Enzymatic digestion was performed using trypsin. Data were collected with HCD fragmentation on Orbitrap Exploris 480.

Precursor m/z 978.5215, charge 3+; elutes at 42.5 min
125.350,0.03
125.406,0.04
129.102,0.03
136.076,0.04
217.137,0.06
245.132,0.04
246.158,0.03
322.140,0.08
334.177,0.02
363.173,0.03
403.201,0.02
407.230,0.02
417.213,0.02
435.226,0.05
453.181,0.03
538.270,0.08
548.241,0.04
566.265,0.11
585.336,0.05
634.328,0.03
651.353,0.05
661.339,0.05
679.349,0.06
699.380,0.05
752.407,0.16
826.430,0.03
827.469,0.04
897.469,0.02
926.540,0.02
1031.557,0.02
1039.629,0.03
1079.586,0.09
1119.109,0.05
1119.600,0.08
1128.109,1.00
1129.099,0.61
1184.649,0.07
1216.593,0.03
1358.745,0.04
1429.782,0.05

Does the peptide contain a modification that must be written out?
None to report.

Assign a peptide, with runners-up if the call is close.
MLTGYLPPTSGTATIAGFDIVKNPLEAR 0.99

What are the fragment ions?
136.076 [Y immonium], 217.137 [a2], 245.132 [b2], 246.158 [y2], 322.140 [int. TGY], 334.177 [int. GYL], 403.201 [b4], 435.226 [int. LTGY], 538.270 [a5], 566.265 [b5], 585.336 [y5], 651.353 [a6], 661.339 [b6-18], 679.349 [b6], 699.380 [y6], 827.469 [y7], 926.540 [y8], 1039.629 [y9], 1079.586 [y21^2], 1119.109 [y22-18^2], 1119.600 [y22-17^2], 1128.109 [y22^2], 1184.649 [y23^2], 1358.745 [y12], 1429.782 [y13]

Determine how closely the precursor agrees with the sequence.
That is an error of +2.0 ppm, since the calculated m/z is 978.5196.